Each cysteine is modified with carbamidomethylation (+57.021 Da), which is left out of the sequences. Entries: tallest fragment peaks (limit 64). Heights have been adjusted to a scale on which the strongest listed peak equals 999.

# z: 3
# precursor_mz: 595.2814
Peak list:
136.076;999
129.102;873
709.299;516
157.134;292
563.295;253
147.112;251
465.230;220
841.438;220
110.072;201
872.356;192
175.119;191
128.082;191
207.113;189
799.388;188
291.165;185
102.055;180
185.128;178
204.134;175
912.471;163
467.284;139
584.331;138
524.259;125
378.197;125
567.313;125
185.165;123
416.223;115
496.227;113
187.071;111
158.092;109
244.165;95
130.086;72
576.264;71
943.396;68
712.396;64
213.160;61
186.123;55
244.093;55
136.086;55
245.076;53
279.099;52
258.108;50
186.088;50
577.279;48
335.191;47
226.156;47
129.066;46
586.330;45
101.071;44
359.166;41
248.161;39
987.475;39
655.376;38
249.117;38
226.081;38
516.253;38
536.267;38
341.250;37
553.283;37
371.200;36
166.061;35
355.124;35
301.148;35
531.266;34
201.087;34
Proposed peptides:
- KVLENAGEAYDESSSGK 99%
Molecular formula: C74H118N20O31; Share of listed intensity explained: 65%; Bonds covered: 12 of 16; Protein: Conidiation-specific protein 6 (con-6, P34762); Position in protein: 35-51; Organism: Neurospora crassa
Assigned peaks: 101.071: int AG-CO, 102.055: immonium E, 129.066: int AG, 129.102: y1-H2O, 130.086: y1-NH3, 136.076: immonium Y, 147.112: y1, 158.092: int NA-CO, 185.165: int VL-CO, 186.088: int NA, 186.123: y2-H2O, 187.071: int GE, 201.087: int EA, 204.134: y2, 213.160: int VL, 226.081: int EN-H2O, 244.093: int EN, 245.076: int DE, 258.108: int AGE, 279.099: int YD, 291.165: y3, 341.250: b3, 378.197: y4, 465.230: y5, 567.313: b5-NH3, 576.264: y6-H2O, 584.331: b5, 655.376: b6, 709.299: y7, 712.396: b7, 841.438: b8, 872.356: y8, 912.471: b9, 943.396: y9

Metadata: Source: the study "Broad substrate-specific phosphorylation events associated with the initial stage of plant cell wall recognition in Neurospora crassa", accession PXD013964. The sample analysed here came from Neurospora crassa. Recorded for this sample: strain: FGSC 2489; genotype: wild type; medium: Vogel's salts, pre-grown on 2% sucrose; treatment: glucomannodextrins; dose: 2 mM; time: 2 minute. Proteins were proteolysed with trypsin. Instrument: Q Exactive.